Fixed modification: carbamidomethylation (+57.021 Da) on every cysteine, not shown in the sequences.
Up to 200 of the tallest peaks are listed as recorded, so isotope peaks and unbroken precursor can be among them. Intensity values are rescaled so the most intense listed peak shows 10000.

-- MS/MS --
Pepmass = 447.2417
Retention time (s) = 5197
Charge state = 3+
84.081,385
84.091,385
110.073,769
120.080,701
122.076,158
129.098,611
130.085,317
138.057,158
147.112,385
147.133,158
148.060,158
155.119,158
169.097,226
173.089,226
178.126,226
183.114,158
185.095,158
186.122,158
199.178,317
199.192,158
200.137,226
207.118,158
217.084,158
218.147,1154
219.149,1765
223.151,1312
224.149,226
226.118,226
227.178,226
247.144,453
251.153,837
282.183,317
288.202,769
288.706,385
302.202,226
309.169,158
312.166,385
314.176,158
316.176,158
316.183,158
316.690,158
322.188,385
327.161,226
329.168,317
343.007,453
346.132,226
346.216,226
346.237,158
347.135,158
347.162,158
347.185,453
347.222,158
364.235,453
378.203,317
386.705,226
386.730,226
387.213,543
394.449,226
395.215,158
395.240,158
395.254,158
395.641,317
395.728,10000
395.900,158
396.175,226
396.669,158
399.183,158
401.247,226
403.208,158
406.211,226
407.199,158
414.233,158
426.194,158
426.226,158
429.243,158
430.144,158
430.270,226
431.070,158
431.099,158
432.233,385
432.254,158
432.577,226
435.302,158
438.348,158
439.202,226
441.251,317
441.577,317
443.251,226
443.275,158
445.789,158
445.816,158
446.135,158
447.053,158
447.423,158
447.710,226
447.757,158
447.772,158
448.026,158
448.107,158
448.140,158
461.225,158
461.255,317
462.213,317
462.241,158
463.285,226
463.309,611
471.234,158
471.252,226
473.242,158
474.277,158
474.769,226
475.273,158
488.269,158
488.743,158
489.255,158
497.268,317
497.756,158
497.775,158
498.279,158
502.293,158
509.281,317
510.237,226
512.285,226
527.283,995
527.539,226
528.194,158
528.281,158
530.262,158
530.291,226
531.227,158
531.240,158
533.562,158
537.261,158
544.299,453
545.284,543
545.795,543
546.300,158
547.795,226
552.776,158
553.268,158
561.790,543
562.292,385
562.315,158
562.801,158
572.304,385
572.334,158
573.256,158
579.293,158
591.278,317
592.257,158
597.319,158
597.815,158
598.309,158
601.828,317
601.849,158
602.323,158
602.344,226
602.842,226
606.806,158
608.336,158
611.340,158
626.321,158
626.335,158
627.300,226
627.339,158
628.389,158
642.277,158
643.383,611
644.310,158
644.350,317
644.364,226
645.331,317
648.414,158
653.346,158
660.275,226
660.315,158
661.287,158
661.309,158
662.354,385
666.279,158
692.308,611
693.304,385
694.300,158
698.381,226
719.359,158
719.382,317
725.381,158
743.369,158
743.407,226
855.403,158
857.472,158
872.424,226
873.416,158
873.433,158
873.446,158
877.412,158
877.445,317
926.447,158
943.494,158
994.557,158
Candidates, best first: not identified

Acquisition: Conditions of this sample: organism: Helicobacter pylori. Digest: trypsin.